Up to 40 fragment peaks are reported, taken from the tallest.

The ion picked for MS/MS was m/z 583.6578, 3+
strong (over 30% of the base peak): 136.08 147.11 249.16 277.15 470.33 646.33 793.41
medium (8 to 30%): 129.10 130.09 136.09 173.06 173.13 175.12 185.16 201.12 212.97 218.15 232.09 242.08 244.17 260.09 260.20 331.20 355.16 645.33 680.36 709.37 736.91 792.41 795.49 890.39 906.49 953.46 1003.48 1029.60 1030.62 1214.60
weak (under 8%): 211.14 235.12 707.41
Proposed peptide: YLISDQPHPIDPLLK 99%
PTMs: none; Precursor error: +0.4 ppm; Explained intensity: 59%; From protein: Cullin associated and neddylation dissociated 2 (putative) (CAND2, E1BNE2); Location: 996-1010; Order not shown by the fragments: Y1-L2, S4-Q6, P7-H8, P9-D11, P12-L13
Fragment annotation:
147.11,y1
260.20,y2
470.33,y4
795.49,y7
1029.60,y9
680.36,y12++
736.91,y13++
277.15,b2
129.10,y1-H2O
130.09,y1-NH3
793.41,b14-NH3++
249.16,a2
173.13,int IS-CO
201.12,int IS
211.14,int PI
235.12,int PH
136.08,immonium Y

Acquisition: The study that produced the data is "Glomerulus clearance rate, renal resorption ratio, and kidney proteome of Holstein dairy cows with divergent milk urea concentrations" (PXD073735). The sample under study is from Bos taurus. Sample details: strain: German Holstein; material: kidney cortex and medulla; medium: total mixed ration, 15% crude protein. The peptides come from proteins digested with trypsin. Analysis was carried out on Q Exactive HF.